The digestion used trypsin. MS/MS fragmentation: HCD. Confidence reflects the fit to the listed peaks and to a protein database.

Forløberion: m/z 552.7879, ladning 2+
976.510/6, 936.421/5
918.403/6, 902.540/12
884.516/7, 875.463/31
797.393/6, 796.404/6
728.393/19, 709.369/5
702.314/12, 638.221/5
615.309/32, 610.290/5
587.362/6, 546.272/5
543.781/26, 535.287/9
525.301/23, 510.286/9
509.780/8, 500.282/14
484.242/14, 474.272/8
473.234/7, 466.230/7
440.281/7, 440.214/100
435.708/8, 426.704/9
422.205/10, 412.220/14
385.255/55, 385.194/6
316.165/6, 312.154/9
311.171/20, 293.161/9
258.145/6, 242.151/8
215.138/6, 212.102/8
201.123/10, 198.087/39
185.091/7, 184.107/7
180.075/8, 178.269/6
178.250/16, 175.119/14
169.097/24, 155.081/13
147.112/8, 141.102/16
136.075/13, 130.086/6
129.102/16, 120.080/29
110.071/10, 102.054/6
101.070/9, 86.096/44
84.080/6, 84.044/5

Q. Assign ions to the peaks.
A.
* 84.044 = Q-NH3 immonium
* 86.096 = L/I immonium
* 101.070 = a1
* 120.080 = F immonium
* 175.119 = y1
* 212.102 = b2-H2O
* 385.255 = y3
* 473.234 = b4-NH3
* 500.282 = y4
* 543.781 = parent-H2O^2
* 615.309 = y5
* 702.314 = b6-H2O
* 728.393 = y6
* 875.463 = y7
* 976.510 = y8

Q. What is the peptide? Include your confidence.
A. QTFLDDPLR
Reliability: confident, 99%

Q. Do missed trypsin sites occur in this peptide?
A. No missed cleavages.